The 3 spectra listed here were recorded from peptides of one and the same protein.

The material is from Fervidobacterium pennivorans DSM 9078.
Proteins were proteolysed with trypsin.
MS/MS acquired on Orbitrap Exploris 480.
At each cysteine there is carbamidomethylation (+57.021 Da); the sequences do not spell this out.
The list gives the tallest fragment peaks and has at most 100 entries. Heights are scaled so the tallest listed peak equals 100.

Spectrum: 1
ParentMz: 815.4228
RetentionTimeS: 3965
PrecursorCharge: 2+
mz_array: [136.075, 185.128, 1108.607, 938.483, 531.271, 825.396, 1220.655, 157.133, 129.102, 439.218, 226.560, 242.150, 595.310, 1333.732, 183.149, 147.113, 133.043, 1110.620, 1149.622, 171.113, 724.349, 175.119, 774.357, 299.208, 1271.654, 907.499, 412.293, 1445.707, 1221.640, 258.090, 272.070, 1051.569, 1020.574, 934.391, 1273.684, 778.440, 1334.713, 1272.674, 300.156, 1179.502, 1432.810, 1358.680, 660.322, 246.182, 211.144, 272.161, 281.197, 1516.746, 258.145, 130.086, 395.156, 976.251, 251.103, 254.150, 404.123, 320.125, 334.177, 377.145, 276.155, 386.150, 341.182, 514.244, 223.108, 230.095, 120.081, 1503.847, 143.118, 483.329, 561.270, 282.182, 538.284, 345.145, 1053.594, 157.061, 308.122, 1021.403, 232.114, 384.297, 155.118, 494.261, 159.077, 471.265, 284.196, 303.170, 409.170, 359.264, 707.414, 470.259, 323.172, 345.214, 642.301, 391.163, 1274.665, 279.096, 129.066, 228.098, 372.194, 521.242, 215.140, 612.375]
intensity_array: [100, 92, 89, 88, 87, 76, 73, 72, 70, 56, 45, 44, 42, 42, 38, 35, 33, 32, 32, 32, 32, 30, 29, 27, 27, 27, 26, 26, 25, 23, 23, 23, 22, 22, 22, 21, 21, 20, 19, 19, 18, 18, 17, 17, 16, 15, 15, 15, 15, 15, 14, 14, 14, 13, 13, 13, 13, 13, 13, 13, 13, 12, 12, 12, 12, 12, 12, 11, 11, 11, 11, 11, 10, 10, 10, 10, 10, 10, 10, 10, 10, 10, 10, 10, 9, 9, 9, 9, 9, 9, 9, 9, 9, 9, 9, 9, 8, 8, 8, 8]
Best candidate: IASSYGIITEGVYEK
Confidence: secure
Lower-ranked matches: nothing close
Peaks accounted for:
129.102,y1-H2O
130.086,y1-NH3
136.075,imm Y
147.113,y1
157.133,a2
185.128,b2
254.150,b3-H2O
258.145,y2-H2O
272.161,b3
276.155,y2
284.196,internal GII
308.122,internal SYG
334.177,internal YGI
341.182,b4-H2O
395.156,internal SSYG
409.170,internal ASSY
439.218,y3
538.284,y4
561.270,b6-H2O
595.310,y5
724.349,y6
825.396,y7
938.483,y8
1051.569,y9
1271.654,y11
1358.680,y12
1445.707,y13
1516.746,y14

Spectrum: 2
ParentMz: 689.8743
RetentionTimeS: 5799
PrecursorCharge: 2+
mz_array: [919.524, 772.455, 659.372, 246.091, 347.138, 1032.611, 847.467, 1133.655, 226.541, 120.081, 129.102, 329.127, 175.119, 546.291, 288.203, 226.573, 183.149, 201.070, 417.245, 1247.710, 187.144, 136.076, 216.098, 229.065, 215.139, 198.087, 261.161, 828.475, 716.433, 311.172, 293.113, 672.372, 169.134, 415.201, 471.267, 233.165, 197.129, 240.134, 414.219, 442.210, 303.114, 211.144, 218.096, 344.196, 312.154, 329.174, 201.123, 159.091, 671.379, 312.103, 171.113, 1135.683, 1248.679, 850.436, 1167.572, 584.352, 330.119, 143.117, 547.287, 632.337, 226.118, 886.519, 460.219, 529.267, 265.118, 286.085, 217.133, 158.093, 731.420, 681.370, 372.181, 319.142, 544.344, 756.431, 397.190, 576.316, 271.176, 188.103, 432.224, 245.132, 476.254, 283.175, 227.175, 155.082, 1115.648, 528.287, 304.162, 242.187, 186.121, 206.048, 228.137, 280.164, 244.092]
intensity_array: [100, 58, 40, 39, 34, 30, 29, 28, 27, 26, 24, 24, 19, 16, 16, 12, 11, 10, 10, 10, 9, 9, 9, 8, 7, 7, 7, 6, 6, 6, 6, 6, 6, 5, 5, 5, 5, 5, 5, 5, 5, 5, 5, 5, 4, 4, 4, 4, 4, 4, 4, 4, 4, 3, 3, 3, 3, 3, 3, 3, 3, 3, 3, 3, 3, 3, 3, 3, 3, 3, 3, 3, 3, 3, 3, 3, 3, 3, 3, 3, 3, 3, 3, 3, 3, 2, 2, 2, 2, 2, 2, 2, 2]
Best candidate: MNTLFIIEELR
Confidence: secure
Lower-ranked matches: nothing close
Peaks accounted for:
120.081,imm F
158.093,y1-NH3
175.119,y1
187.144,internal TL-CO
188.103,internal NT-CO
197.129,internal TL-H2O
198.087,internal NT-H2O
215.139,internal TL
216.098,internal NT
218.096,a2
227.175,internal II
229.065,b2-NH3
233.165,internal LF-CO
246.091,b2
261.161,internal LF
271.176,y2-NH3
288.203,y2
319.142,a3
329.127,b3-H2O
347.138,b3
417.245,y3
432.224,a4
442.210,b4-H2O
460.219,b4
529.267,y4-NH3
546.291,y4
659.372,y5
772.455,y6
919.524,y7
1032.611,y8
1115.648,y9-H2O
1133.655,y9
1247.710,y10

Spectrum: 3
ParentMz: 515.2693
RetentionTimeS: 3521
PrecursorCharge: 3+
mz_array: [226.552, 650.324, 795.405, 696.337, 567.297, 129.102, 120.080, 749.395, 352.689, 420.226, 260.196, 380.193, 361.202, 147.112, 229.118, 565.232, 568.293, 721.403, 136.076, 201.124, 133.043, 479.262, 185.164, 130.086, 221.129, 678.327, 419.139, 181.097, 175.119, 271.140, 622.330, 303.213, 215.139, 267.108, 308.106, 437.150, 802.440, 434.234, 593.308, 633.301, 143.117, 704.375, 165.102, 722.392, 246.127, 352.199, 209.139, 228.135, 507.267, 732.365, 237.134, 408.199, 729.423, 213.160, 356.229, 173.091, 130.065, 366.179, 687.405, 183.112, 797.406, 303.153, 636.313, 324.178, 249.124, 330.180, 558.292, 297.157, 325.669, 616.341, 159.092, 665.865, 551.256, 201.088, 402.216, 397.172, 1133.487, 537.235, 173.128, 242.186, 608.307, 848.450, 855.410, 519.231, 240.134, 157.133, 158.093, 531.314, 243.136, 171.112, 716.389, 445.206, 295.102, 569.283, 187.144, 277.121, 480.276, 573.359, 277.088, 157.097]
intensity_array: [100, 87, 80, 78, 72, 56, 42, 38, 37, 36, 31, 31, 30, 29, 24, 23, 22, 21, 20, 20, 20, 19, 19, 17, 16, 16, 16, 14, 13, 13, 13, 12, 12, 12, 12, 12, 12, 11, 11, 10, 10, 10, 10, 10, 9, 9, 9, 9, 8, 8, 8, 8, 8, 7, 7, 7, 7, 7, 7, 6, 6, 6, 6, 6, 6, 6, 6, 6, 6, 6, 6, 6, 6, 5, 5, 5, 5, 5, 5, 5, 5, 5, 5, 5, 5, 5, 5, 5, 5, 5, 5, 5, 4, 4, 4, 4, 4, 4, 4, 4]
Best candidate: IEHVNGVVEFCLK
Confidence: secure
Lower-ranked matches: nothing close
Peaks accounted for:
120.080,imm F
129.102,y1-H2O
130.086,y1-NH3
133.043,imm C(cam)
147.112,y1
157.097,internal GV
201.124,internal VE-CO
209.139,internal HV-CO
215.139,a2
229.118,internal VE
237.134,internal HV
240.134,b4++
242.186,y2-H2O
243.136,b2
249.124,internal EF-CO
260.196,y2
267.108,internal EH
271.140,internal VNG
277.121,internal EF
297.157,b5++
308.106,internal FC
325.669,b6++
352.199,a3
366.179,internal EHV
380.193,b3
402.216,y3-H2O
408.199,internal HVNG
419.139,internal EFC-H2O
420.226,y3
437.150,internal EFC
479.262,b4
567.297,y4
593.308,b5
622.330,a6
633.301,b6-NH3
650.324,b6
678.327,y5-H2O
696.337,y5
721.403,a7
732.365,b7-NH3
749.395,b7
795.405,y6
848.450,b8

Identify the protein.
HD superfamily hydrolase of NAD metabolism (Ferpe_0964, H9UC31).

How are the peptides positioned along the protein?
MNTLFIIEELR (1-11), IEHVNGVVEFCLK (23-35), IASSYGIITEGVYEK (68-82).

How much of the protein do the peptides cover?
Covered residues: 39/192 (20%).